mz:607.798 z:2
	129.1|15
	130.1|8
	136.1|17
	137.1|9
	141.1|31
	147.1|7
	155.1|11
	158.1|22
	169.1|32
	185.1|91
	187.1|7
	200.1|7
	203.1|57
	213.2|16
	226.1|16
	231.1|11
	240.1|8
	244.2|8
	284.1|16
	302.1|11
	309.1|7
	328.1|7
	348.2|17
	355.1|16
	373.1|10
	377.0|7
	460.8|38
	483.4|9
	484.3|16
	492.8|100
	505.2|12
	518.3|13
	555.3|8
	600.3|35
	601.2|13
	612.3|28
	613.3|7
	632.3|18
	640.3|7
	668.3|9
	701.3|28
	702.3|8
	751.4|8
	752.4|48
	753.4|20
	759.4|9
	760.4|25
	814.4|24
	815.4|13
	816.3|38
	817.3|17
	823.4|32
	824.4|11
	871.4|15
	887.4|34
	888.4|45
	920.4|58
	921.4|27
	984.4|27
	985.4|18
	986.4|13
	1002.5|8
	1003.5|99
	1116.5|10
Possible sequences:
1. MVPAGM(ox)GAGLER(+10)	99%
PTMs: oxidation on M6 and a heavy SILAC label on R12; Bonds covered: 8 of 11; Source protein: Heterogeneous nuclear ribonucleoprotein M (HNRNPM, P52272); Protein's organism: Homo sapiens; Precursor neutral mass: 1213.581 Da
Ions assigned: y1 at 185.1; a2 at 203.1; b2-H2O at 213.2; b2 at 231.1; b3 at 328.1; y4 at 484.3; y10++ at 492.8; y5 at 555.3; y6 at 612.3; y6 isotope at 613.3; y7 at 759.4; y8 at 816.3; y8 isotope at 817.3; y9 at 887.4; y10 at 984.4; y10 isotope at 985.4; a11 at 1002.5

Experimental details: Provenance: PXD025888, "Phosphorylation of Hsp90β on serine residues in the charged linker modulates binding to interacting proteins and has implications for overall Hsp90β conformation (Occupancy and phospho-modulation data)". Source species: Homo sapiens. Measured on Orbitrap Fusion. Fragments were measured at unit resolution, so match them within 0.5 m/z.